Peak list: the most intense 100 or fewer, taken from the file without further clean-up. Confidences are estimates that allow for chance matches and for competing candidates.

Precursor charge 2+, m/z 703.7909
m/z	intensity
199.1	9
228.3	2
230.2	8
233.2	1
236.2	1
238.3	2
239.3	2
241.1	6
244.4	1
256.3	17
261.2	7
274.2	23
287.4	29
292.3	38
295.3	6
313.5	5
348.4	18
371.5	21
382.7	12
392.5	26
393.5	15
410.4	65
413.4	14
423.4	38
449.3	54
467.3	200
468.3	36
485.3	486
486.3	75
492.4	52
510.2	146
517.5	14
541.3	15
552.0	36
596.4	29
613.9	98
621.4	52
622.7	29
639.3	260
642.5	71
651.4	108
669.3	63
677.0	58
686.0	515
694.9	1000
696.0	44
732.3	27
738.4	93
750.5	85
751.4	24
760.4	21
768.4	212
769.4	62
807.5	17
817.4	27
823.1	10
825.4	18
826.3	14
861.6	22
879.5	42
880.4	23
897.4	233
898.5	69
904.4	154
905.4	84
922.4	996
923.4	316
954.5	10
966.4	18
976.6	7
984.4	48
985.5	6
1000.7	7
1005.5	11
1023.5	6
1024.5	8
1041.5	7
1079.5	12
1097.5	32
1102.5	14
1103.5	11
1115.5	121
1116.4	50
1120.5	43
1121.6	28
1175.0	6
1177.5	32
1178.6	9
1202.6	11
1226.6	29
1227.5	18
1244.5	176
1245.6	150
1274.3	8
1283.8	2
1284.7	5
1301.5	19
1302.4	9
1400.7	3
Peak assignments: 510.2: y5 | 639.3: y6 +E | 738.4: y7 +V | 922.4: y9 +PS | 1120.5: y11 +PT | 1177.5: y12 +G | 485.3: b6 | 669.3: b8 +PS | 768.4: b9 +V | 897.4: b10 +E | 984.4: b11 +S | 1115.5: b12 +M | 1244.5: b13 +E | 274.2: y3-H2O | 492.4: y5-H2O | 621.4: y6-H2O | 904.4: y9-H2O | 467.3: b6-H2O | 651.4: b8-H2O | 750.5: b9-H2O | 879.5: b10-H2O | 1097.5: b12-H2O | 1226.6: b13-H2O | 694.9: precursor-H2O++ | 468.3: b6-H2O 13C | 486.3: b6 13C | 751.4: b9-H2O 13C | 769.4: b9 13C | 898.5: b10 13C | 905.4: y9-H2O 13C | 923.4: y9 13C | 985.5: b11 13C | 1116.4: b12 13C | 1121.6: y11 13C | 1178.6: y12 13C | 1227.5: b13-H2O 13C | 1245.6: b13 13C
Sequences that fit:
#1 GDGGPTPSVESMEGS - 99%
Chemical formula: C55H87N15O26S
Theoretical neutral mass: 1405.5667 Da
Precursor error: +0.4 ppm
Intensity explained: 77%
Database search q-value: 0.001
Taxon: Synechocystis sp.
Measured neutral mass: 1405.567 Da
Order not shown by the fragments: G1-G3, P5-T6, P7-S8, G14-S15

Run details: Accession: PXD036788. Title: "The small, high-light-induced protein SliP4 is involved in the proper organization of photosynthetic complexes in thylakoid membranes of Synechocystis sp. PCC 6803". The biological source of the sample is Synechocystis sp. PCC 6803. Cleavage enzyme: trypsin. The peptides were measured on LTQ Orbitrap Velos. The fragment scans are low resolution (about ±0.5 m/z).